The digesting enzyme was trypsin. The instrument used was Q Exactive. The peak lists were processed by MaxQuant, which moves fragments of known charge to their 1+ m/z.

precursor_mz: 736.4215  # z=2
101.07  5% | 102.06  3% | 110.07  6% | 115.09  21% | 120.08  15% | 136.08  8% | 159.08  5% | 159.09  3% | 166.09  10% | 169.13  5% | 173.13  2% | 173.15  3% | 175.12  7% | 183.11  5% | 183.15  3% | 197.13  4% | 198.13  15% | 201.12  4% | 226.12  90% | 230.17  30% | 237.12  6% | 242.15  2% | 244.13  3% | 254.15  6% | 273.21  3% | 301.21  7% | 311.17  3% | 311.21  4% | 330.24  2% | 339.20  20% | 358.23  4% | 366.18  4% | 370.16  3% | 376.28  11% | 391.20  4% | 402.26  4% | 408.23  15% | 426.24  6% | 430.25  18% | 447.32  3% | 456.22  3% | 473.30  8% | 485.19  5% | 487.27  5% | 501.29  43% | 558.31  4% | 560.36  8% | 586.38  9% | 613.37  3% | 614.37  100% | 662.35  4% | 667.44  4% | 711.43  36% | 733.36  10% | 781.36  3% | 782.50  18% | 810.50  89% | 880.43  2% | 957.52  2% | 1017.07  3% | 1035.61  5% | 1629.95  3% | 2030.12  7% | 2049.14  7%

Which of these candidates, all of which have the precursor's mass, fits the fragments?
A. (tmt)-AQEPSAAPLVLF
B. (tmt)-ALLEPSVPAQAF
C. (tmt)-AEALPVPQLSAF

(tmt)-AEALPVPQLSAF, option C. Tally of matched b and y ions: 3 for A, 3 for B and 10 for C.

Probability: 0.99
Assigned peaks: [(166.09, "y1"), (237.12, "y2"), (662.35, "y6"), (301.21, "b1"), (430.25, "b2"), (501.29, "b3"), (614.37, "b4"), (711.43, "b5"), (810.50, "b6"), (1035.61, "b8"), (273.21, "a1"), (402.26, "a2"), (473.30, "a3"), (586.38, "a4"), (782.50, "a6"), (159.08, "internal-SA"), (169.13, "internal-PV-CO"), (173.13, "internal-LS-CO"), (183.11, "internal-LS-H2O"), (197.13, "internal-PV"), (198.13, "internal-PQ-CO"), (201.12, "internal-LS"), (226.12, "internal-PQ"), (242.15, "internal-QL"), (339.20, "internal-PQL"), (426.24, "internal-PQLS"), (101.07, "imm(Q)"), (102.06, "imm(E)"), (120.08, "imm(F)"), (230.17, "intact tag")]